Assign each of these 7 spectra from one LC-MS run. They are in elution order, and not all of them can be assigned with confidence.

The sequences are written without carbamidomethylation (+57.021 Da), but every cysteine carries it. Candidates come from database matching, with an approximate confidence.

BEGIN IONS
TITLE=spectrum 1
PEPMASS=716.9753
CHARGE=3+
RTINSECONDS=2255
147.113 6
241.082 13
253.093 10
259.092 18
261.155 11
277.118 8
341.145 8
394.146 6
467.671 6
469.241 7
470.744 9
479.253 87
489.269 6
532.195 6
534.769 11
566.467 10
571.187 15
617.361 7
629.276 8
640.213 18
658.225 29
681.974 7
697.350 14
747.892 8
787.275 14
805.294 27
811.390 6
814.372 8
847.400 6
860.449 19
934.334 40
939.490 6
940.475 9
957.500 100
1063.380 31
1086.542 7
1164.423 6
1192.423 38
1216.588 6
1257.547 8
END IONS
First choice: HDCSASFEEEPGADKVENK
Reliability: 99%
Competing matches: n/a
Calculated monoisotopic mass: 2147.9066 Da
Error: -1.2 ppm
Matched intensity: 88%
Fragment matches:
| m/z | ion |
|---|---|
| 147.113 | y1+ |
| 261.155 | y2+ |
| 489.269 | y4+ |
| 617.361 | y5+ |
| 860.449 | y8+ |
| 957.500 | y9+ |
| 479.253 | y9++ |
| 1086.542 | y10+ |
| 253.093 | b2+ |
| 571.187 | b5+ |
| 658.225 | b6+ |
| 805.294 | b7+ |
| 934.334 | b8+ |
| 467.671 | b8++ |
| 1063.380 | b9+ |
| 532.195 | b9++ |
| 1192.423 | b10+ |
| 939.490 | y9-H2O+ |
| 940.475 | y9-NH3+ |
| 470.744 | y9-NH3++ |
| 534.769 | y10-H2O++ |
| 640.213 | b6-H2O+ |
| 787.275 | b7-H2O+ |
| 394.146 | b7-H2O++ |
| 1164.423 | a10+ |
| 241.082 | int EE-H2O |
| 259.092 | int EE |
| 277.118 | int FE |
| 341.145 | int PGAD |
| 469.241 | int PGADK |

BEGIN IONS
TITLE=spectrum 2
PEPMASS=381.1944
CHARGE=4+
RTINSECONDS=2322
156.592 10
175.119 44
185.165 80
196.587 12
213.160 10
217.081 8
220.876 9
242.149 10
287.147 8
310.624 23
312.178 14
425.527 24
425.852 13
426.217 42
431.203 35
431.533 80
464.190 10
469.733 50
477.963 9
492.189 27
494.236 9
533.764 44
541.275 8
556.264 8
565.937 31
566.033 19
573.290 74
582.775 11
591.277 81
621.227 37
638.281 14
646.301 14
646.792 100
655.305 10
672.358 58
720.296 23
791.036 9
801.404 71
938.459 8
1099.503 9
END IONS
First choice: VLQN[Deamidated]GAHEVFNHR
Reliability: 98%
Competing matches: n/a
Calculated monoisotopic mass: 1520.7484 Da
Error: +0.0 ppm
Matched intensity: 64%
Fragment matches:
| m/z | ion |
|---|---|
| 175.119 | y1+ |
| 312.178 | y2+ |
| 156.592 | y2++ |
| 426.217 | y3+ |
| 573.290 | y4+ |
| 287.147 | y4++ |
| 672.358 | y5+ |
| 801.404 | y6+ |
| 938.459 | y7+ |
| 469.733 | y7++ |
| 533.764 | y9++ |
| 591.277 | y10++ |
| 655.305 | y11++ |
| 213.160 | b2+ |
| 556.264 | y4-NH3+ |
| 646.301 | y11-H2O++ |
| 646.792 | y11-NH3++ |
| 185.165 | a2+ |
| 242.149 | int LQ |

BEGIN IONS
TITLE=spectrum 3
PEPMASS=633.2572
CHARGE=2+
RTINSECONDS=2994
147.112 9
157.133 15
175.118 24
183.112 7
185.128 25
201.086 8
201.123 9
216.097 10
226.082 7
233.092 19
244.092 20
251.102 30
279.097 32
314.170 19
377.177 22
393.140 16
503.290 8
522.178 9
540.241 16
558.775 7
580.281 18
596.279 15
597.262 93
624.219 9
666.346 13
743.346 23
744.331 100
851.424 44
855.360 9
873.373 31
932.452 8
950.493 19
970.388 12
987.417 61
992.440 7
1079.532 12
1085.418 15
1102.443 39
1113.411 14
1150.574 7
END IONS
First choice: YDNEFGYSN[Deamidated]R
Reliability: 99%
Competing matches: n/a
Calculated monoisotopic mass: 1264.4996 Da
Error: +0.2 ppm
Matched intensity: 63%
Fragment matches:
| m/z | ion |
|---|---|
| 175.118 | y1+ |
| 377.177 | y3+ |
| 540.241 | y4+ |
| 597.262 | y5+ |
| 744.331 | y6+ |
| 873.373 | y7+ |
| 987.417 | y8+ |
| 1102.443 | y9+ |
| 279.097 | b2+ |
| 393.140 | b3+ |
| 522.178 | b4+ |
| 855.360 | y7-H2O+ |
| 970.388 | y8-NH3+ |
| 1085.418 | y9-NH3+ |
| 251.102 | a2+ |
| 216.097 | int NE-CO |
| 226.082 | int NE-H2O |
| 244.092 | int NE |

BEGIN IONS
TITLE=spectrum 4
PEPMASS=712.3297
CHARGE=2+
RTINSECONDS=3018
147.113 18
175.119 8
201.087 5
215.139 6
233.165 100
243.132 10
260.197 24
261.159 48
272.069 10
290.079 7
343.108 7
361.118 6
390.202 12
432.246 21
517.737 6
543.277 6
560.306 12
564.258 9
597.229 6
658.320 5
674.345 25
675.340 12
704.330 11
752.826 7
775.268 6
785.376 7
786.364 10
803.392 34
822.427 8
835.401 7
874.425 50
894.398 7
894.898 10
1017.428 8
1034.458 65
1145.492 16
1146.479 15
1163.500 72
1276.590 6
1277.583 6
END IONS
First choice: FLECAQN[Deamidated]QGDIK
Reliability: 65%
Competing matches: FLECAQ[Deamidated]NQGDIK (30%)
Fragment matches (top candidate):
| m/z | ion |
|---|---|
| 147.113 | y1+ |
| 260.197 | y2+ |
| 432.246 | y4+ |
| 560.306 | y5+ |
| 675.340 | y6+ |
| 803.392 | y7+ |
| 874.425 | y8+ |
| 1034.458 | y9+ |
| 517.737 | y9++ |
| 1163.500 | y10+ |
| 1276.590 | y11+ |
| 261.159 | b2+ |
| 390.202 | b3+ |
| 543.277 | y5-NH3+ |
| 785.376 | y7-H2O+ |
| 786.364 | y7-NH3+ |
| 1017.428 | y9-NH3+ |
| 1145.492 | y10-H2O+ |
| 1146.479 | y10-NH3+ |
| 233.165 | a2+ |
| 215.139 | int LE-CO |
| 243.132 | int LE |
| 272.069 | int EC-H2O |
| 290.079 | int EC |
| 343.108 | int ECA-H2O |
| 361.118 | int ECA |
| 1277.583 | y11+ M+1 |

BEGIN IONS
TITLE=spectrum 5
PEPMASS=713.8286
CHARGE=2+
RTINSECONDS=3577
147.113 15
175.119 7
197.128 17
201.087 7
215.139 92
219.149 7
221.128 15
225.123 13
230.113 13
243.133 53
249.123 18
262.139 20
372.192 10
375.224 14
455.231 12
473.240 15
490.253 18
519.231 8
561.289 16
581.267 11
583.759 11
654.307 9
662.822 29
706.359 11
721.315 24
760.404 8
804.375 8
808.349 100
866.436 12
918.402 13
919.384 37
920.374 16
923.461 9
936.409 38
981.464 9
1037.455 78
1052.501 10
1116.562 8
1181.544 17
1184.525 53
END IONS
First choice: ELFTQSCADLDK
Reliability: 99%
Competing matches: n/a
Calculated monoisotopic mass: 1425.6446 Da
Error: -1.4 ppm
Matched intensity: 74%
Fragment matches:
| m/z | ion |
|---|---|
| 147.113 | y1+ |
| 262.139 | y2+ |
| 375.224 | y3+ |
| 490.253 | y4+ |
| 561.289 | y5+ |
| 721.315 | y6+ |
| 808.349 | y7+ |
| 936.409 | y8+ |
| 1037.455 | y9+ |
| 519.231 | y9++ |
| 1184.525 | y10+ |
| 243.133 | b2+ |
| 918.402 | y8-H2O+ |
| 583.759 | y10-H2O++ |
| 225.123 | b2-H2O+ |
| 372.192 | b3-H2O+ |
| 473.240 | b4-H2O+ |
| 920.374 | b8-NH3+ |
| 215.139 | a2+ |
| 221.128 | int FT-CO |
| 230.113 | int TQ |
| 249.123 | int FT |

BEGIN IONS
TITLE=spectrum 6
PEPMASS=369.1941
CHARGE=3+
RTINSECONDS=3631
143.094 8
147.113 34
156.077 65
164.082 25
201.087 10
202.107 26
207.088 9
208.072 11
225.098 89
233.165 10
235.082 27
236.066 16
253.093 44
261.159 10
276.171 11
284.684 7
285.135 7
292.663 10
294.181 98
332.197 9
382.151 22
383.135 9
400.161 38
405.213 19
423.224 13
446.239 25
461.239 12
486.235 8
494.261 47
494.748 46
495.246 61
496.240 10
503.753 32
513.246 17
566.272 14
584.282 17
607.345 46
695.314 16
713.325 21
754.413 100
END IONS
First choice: VN[Deamidated]HFIAEFK
Reliability: 99%
Competing matches: n/a
Calculated monoisotopic mass: 1104.5604 Da
Error: +0.1 ppm
Matched intensity: 65%
Fragment matches:
| m/z | ion |
|---|---|
| 147.113 | y1+ |
| 294.181 | y2+ |
| 423.224 | y3+ |
| 494.261 | y4+ |
| 607.345 | y5+ |
| 754.413 | y6+ |
| 446.239 | y7++ |
| 503.753 | y8++ |
| 276.171 | y2-H2O+ |
| 405.213 | y3-H2O+ |
| 494.748 | y8-H2O++ |
| 201.087 | int AE |
| 225.098 | int N[Deamidated]H-CO |
| 233.165 | int FI-CO |
| 253.093 | int N[Deamidated]H |
| 261.159 | int FI |
| 285.135 | int HF |
| 332.197 | int FIA |
| 400.161 | int N[Deamidated]HF |
| 461.239 | int FIAE |
| 513.246 | int N[Deamidated]HFI |

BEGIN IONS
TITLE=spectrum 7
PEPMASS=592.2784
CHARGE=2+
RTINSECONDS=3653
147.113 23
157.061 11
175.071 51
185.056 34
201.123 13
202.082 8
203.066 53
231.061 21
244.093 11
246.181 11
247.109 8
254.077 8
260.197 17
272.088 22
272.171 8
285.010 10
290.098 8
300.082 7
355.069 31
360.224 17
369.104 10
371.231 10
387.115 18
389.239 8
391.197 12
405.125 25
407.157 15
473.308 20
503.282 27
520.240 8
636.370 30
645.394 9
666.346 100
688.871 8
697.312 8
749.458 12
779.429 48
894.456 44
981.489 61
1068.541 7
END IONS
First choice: DSSDIYNELK
Reliability: 99%
Competing matches: n/a
Calculated monoisotopic mass: 1182.5404 Da
Error: +1.5 ppm
Matched intensity: 70%
Fragment matches:
| m/z | ion |
|---|---|
| 147.113 | y1+ |
| 260.197 | y2+ |
| 389.239 | y3+ |
| 503.282 | y4+ |
| 666.346 | y5+ |
| 779.429 | y6+ |
| 894.456 | y7+ |
| 981.489 | y8+ |
| 203.066 | b2+ |
| 290.098 | b3+ |
| 405.125 | b4+ |
| 371.231 | y3-H2O+ |
| 185.056 | b2-H2O+ |
| 272.088 | b3-H2O+ |
| 387.115 | b4-H2O+ |
| 175.071 | a2+ |
| 244.093 | int NE |
| 391.197 | int IYN |
| 407.157 | int YNE |
| 520.240 | int IYNE |

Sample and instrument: Derived from Homo sapiens. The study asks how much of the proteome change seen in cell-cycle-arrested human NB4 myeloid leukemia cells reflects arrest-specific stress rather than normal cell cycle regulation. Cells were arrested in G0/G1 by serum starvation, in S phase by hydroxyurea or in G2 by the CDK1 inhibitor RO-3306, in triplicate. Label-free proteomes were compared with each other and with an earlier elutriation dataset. The sample: strain: NB4; material: cells; medium: RPMI-1640; method: label-free nanoLC-MS/MS, Q Exactive, Top10 HCD. Frag. method: HCD.